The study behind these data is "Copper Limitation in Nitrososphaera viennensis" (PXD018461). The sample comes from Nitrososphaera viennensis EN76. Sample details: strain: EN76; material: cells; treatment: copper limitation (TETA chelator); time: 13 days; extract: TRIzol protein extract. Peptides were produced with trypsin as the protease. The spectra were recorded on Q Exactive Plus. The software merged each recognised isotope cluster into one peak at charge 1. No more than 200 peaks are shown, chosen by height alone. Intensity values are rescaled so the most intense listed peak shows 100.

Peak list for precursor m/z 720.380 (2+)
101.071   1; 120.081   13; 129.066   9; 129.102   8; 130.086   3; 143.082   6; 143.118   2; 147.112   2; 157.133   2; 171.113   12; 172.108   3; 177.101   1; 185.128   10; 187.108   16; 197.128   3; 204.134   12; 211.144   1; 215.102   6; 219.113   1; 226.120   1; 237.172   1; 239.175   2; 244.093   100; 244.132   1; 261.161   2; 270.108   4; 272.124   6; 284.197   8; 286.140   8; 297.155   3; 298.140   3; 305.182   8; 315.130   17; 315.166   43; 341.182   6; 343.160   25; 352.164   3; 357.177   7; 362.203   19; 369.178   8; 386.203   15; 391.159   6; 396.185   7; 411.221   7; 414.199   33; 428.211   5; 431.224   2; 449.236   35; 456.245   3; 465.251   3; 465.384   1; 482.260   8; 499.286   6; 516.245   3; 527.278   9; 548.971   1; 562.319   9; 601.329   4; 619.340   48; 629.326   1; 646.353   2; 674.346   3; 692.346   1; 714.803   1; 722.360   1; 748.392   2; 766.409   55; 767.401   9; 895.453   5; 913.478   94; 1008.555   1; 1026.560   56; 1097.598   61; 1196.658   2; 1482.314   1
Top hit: AGDVALFFGLSGTGK
Confidence in the match: 0.99
Alternative assignments: none found
Chemical formula: C66H102N16O20; Calculated mass: 1438.7456 Da; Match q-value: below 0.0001; Source protein: Phosphoenolpyruvate carboxykinase (ATP) (pckA, A0A060HP76); Species: Nitrososphaera viennensis; Observed mass: 1438.745 Da
Annotated peaks: 147.112 [y1]; 204.134 [y2]; 305.182 [y3]; 362.203 [y4]; 449.236 [y5]; 562.319 [y6]; 619.340 [y7]; 766.409 [y8]; 913.478 [y9]; 1026.560 [y10]; 1097.598 [y11]; 1196.658 [y12]; 129.066 [b2]; 244.093 [b3]; 343.160 [b4]; 414.199 [b5]; 527.278 [b6]; 674.346 [b7]; 129.102 [y1-H2O]; 130.086 [y1-NH3]; 187.108 [y2-NH3]; 431.224 [y5-H2O]; 601.329 [y7-H2O]; 748.392 [y8-H2O]; 1008.555 [y10-H2O]; 396.185 [b5-H2O]; 101.071 [a2]; 315.166 [a4]; 386.203 [a5]; 499.286 [a6]; 646.353 [a7]; 143.118 [int. VA-CO]; 157.133 [int. AL-CO]; 171.113 [int. VA]; 185.128 [int. AL]; 215.102 [int. DV]; 261.161 [int. LF]; 272.124 [int. GDV]; 284.197 [int. VAL]; 286.140 [int. DVA]; 352.164 [int. FFG]; 465.251 [int. LFFG]; 120.081 [F immonium]